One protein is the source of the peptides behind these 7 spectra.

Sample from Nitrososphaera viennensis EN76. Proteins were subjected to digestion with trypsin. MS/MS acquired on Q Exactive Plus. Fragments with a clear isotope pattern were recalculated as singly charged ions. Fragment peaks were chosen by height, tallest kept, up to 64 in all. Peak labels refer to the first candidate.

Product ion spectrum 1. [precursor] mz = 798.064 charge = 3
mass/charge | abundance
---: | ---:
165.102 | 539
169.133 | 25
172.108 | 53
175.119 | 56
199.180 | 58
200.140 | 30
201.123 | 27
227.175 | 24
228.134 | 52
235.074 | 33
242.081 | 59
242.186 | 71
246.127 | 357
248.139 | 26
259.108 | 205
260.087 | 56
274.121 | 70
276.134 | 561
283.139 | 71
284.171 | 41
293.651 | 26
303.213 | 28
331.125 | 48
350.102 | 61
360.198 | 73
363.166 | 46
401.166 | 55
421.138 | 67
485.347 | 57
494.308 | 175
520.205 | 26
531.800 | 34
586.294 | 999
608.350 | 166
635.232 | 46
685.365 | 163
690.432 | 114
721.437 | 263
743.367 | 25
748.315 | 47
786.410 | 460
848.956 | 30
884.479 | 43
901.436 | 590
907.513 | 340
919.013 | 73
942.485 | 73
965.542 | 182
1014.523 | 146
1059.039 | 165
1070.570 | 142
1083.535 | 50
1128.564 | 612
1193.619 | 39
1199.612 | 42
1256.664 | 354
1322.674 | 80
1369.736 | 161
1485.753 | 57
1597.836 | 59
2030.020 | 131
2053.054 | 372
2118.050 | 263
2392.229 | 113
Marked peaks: 175.119: y1; 360.198: y3; 586.294: y5; 293.651: y5^2; 685.365: y6; 786.410: y7; 901.436: y8; 1014.523: y9; 1128.564: y10; 1256.664: y11; 1369.736: y12; 1597.836: y14; 848.956: y15^2; 884.479: y16^2; 2030.020: y18; 1059.039: y19^2; 276.134: b2; 363.166: b3; 2053.054: y19-CH4SO; 259.108: b2-NH3; 248.139: a2; 199.180: int IL-CO; 200.140: int NI-CO; 201.123: int TV; 227.175: int IL; 228.134: int NI; 235.074: int SM(+15.99); 242.186: int LK; 350.102: int SM(+15.99)D; 401.166: int DAVD; 421.138: int SM(+15.99)DA
Ranking:
1. FQSM(+15.99)DAVDILKNIDTVPENAR [99%]

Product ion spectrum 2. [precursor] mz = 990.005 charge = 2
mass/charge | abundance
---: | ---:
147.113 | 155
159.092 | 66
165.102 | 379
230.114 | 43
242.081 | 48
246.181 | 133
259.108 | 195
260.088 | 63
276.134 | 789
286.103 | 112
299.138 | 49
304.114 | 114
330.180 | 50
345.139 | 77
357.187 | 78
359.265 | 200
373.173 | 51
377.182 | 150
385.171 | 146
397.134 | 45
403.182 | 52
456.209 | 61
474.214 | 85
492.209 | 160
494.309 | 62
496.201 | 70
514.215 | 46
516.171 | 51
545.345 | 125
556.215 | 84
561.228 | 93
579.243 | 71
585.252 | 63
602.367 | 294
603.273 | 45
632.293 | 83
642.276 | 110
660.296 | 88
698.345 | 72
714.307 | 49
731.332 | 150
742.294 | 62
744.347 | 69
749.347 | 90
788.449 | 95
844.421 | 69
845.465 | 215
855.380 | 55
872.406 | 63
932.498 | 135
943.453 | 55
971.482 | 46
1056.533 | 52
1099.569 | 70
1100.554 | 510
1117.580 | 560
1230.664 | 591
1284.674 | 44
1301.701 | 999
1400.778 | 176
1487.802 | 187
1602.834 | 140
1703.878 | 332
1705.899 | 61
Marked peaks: 147.113: y1; 246.181: y2; 359.265: y3; 545.345: y4; 602.367: y5; 788.449: y6; 845.465: y7; 932.498: y8; 1117.580: y10; 1230.664: y11; 1301.701: y12; 1400.778: y13; 1487.802: y14; 1602.834: y15; 1703.878: y16; 276.134: b2; 377.182: b3; 492.209: b4; 579.243: b5; 749.347: b7; 1099.569: y10-H2O; 1100.554: y10-NH3; 1284.674: y12-NH3; 259.108: b2-NH3; 561.228: b5-H2O; 660.296: b6-H2O; 731.332: b7-H2O; 844.421: b8-H2O; 230.114: int QT; 286.103: int TDS-H2O; 304.114: int TDS; 345.139: int QTD; 373.173: int DSVA; 403.182: int TDSV; 159.092: W immonium
Ranking:
1. FQTDSVAIQGSGWGWLVK [99%]

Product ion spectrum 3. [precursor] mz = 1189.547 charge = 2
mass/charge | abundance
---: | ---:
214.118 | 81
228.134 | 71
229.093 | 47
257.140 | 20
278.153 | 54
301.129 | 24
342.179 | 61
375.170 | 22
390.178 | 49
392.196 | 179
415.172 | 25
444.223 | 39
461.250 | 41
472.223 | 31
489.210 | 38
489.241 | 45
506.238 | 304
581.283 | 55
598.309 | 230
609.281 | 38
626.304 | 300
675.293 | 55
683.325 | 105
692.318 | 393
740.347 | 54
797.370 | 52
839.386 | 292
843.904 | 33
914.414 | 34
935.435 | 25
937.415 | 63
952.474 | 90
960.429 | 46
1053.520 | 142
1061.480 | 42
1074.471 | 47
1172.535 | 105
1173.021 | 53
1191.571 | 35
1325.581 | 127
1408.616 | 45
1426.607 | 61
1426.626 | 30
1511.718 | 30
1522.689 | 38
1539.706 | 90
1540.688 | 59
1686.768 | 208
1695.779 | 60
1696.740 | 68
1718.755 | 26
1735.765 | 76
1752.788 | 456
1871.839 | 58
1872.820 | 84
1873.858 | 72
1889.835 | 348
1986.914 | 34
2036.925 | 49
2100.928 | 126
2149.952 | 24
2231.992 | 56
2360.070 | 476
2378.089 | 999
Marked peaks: 278.153: y2; 392.196: y3; 506.238: y4; 692.318: y5; 839.386: y6; 952.474: y7; 1053.520: y8; 1695.779: y14; 1752.788: y15; 1889.835: y16; 2036.925: y17; 228.134: b3; 342.179: b4; 489.241: b5; 626.304: b6; 683.325: b7; 740.347: b8; 797.370: b9; 960.429: b10; 1074.471: b11; 1325.581: b13; 1426.626: b14; 1539.706: b15; 1686.768: b16; 843.904: b16^2; 1986.914: b18; 2100.928: b19; 2231.992: b20; 375.170: y3-NH3; 489.210: y4-NH3; 675.293: y5-NH3; 935.435: y7-NH3; 1735.765: y15-NH3; 1871.839: y16-H2O; 472.223: b5-NH3; 609.281: b6-NH3; 1408.616: b14-H2O; 1522.689: b15-NH3; 461.250: a5; 598.309: a6; 1511.718: a15; 2378.089: precursor; 214.118: int VN; 229.093: int NN; 301.129: int WN; 415.172: int WNN
Ranking:
1. GAVNFHGGGYNNHTLFWNNMK [99%]

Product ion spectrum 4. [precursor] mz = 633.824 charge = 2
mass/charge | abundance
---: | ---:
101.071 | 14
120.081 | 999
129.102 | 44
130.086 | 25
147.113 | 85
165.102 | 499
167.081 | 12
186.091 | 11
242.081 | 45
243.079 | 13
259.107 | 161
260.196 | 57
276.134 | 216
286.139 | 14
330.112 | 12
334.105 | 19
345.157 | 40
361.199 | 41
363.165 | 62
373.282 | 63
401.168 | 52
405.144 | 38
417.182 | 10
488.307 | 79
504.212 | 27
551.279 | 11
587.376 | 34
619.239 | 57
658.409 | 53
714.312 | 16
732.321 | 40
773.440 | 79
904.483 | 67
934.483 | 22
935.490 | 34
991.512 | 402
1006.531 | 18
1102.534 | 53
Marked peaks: 147.113: y1; 260.196: y2; 373.282: y3; 488.307: y4; 587.376: y5; 658.409: y6; 773.440: y7; 904.483: y8; 991.512: y9; 276.134: b2; 363.165: b3; 129.102: y1-H2O; 130.086: y1-NH3; 551.279: y10-H2O^2; 259.107: b2-NH3; 345.157: b3-H2O; 1102.534: b10-H2O; 286.139: int DAV; 334.105: int SMD; 401.168: int DAVD; 405.144: int SMDA; 417.182: int MDAV; 101.071: Q immonium; 120.081: F immonium
Ranking:
1. FQSMDAVDILK [99%]

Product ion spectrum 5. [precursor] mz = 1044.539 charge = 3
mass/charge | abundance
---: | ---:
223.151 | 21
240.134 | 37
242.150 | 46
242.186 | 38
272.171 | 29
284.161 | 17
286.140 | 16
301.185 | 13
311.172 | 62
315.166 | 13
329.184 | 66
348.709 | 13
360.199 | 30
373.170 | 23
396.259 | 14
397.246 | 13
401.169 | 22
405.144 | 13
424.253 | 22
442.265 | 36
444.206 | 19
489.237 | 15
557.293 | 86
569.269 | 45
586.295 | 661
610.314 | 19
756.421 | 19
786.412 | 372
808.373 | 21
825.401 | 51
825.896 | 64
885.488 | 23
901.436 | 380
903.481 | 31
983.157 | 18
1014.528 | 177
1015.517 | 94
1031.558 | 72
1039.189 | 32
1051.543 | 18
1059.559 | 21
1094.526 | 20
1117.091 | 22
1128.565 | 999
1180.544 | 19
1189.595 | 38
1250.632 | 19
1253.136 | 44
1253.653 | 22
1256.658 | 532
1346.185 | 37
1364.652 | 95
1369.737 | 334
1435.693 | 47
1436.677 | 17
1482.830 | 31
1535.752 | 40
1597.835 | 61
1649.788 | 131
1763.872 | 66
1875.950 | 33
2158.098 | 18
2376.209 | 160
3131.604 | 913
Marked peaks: 360.199: y3; 489.237: y4; 586.295: y5; 786.412: y7; 901.436: y8; 1014.528: y9; 1128.565: y10; 1256.658: y11; 1369.737: y12; 1482.830: y13; 1597.835: y14; 2376.209: y21; 242.150: b3; 329.184: b4; 442.265: b5; 557.293: b6; 756.421: b8; 903.481: b9; 1031.558: b10; 1364.652: b13; 1435.693: b14; 1649.788: b16; 825.401: b16^2; 1875.950: b18; 1059.559: b20^2; 569.269: y5-NH3; 311.172: b4-H2O; 424.253: b5-H2O; 610.314: b7-H2O; 885.488: b9-H2O; 301.185: a4; 3131.604: precursor; 242.186: int LK; 286.140: int DAV; 315.166: int DAK; 373.170: int GSLD; 401.169: int DAVD; 405.144: int SMDA; 444.206: int NIDT; 825.896: b16^2+i
Ranking:
1. ALGSLDAKFQSMDAVDILKNIDTVPENAR [99%]

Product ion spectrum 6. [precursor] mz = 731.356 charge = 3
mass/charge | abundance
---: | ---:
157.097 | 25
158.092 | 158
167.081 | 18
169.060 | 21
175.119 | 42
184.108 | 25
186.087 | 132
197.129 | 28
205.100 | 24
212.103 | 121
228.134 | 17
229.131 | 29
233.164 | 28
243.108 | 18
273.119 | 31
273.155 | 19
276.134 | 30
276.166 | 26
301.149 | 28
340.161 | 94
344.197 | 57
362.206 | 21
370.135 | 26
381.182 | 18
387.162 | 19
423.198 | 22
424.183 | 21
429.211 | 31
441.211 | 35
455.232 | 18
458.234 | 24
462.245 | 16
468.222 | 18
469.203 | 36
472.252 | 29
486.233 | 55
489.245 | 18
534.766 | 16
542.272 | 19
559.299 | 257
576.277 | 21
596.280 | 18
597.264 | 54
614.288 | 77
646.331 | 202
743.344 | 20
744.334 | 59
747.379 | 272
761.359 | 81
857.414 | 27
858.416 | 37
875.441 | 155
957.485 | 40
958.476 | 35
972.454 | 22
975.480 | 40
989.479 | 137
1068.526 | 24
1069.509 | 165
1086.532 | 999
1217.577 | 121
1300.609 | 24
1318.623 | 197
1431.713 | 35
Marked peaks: 175.119: y1; 276.166: y2; 462.245: y3; 559.299: y4; 646.331: y5; 747.379: y6; 875.441: y7; 989.479: y8; 1086.532: y9; 1217.577: y10; 1318.623: y11; 1431.713: y12; 186.087: b2; 273.119: b3; 387.162: b5; 486.233: b6; 614.288: b7; 761.359: b8; 975.480: b10; 542.272: y4-NH3; 858.416: y7-NH3; 972.454: y8-NH3; 1068.526: y9-H2O; 1069.509: y9-NH3; 534.766: y9-H2O^2; 169.060: b2-NH3; 370.135: b5-NH3; 468.222: b6-H2O; 469.203: b6-NH3; 596.280: b7-H2O; 597.264: b7-NH3; 743.344: b8-H2O; 744.334: b8-NH3; 857.414: b9-NH3; 957.485: b10-H2O; 1300.609: b13-NH3; 158.092: a2; 458.234: a6; 157.097: int GV; 184.108: int PN-CO; 212.103: int PN; 228.134: int VQ; 243.108: int NQ; 276.134: int QF; 301.149: int SGGV; 340.161: int PNQ; 344.197: int FIT-H2O; 362.206: int FIT; 441.211: int PNQT
Ranking:
1. NASGGVQFITMPNQTSPWTR [99%]

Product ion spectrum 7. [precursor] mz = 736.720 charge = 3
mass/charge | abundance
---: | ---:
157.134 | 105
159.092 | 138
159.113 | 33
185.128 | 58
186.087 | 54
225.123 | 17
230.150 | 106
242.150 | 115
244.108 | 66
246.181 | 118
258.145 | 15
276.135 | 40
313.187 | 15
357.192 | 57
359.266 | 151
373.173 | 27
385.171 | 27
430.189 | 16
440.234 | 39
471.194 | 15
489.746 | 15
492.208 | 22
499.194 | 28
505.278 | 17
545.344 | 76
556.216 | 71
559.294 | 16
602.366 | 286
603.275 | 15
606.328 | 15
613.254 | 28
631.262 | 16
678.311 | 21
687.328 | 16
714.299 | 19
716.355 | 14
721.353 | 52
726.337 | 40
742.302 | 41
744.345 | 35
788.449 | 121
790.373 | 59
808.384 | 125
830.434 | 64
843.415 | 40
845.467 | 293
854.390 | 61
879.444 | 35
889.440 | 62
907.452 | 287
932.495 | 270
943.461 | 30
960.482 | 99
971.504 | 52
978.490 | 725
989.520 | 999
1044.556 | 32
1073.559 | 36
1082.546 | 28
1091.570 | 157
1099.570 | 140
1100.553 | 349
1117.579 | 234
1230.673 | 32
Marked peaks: 246.181: y2; 359.266: y3; 545.344: y4; 602.366: y5; 788.449: y6; 845.467: y7; 932.495: y8; 989.520: y9; 1117.579: y10; 559.294: y10^2; 1230.673: y11; 230.150: b2; 505.278: b4; 606.328: b5; 721.353: b6; 808.384: b7; 907.452: b8; 978.490: b9; 489.746: b9^2; 1091.570: b10; 971.504: y9-H2O; 1099.570: y10-H2O; 1100.553: y10-NH3; 790.373: b7-H2O; 889.440: b8-H2O; 960.482: b9-H2O; 1073.559: b10-H2O; 157.134: int AI-CO; 185.128: int AI; 186.087: int QG; 242.150: int IQ; 244.108: int GW; 258.145: int SVA; 276.135: int FQ; 313.187: int AIQ; 357.192: int GWL; 373.173: int DSVA; 430.189: int WGW; 492.208: int FQTD; 159.092: W immonium
Ranking:
1. TKFQTDSVAIQGSGWGWLVK [99%]

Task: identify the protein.
Superoxide dismutase (sodA, A0A060HP82).

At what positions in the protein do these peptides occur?
ALGSLDAKFQSMDAVDILKNIDTVPENAR (51-79), FQSMDAVDILK (59-69), FQSMDAVDILKNIDTVPENAR (59-79), GAVNFHGGGYNNHTLFWNNMK (80-100), TKFQTDSVAIQGSGWGWLVK (127-146), FQTDSVAIQGSGWGWLVK (129-146), NASGGVQFITMPNQTSPWTR (147-166).

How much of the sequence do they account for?
90 of its 215 residues (42%).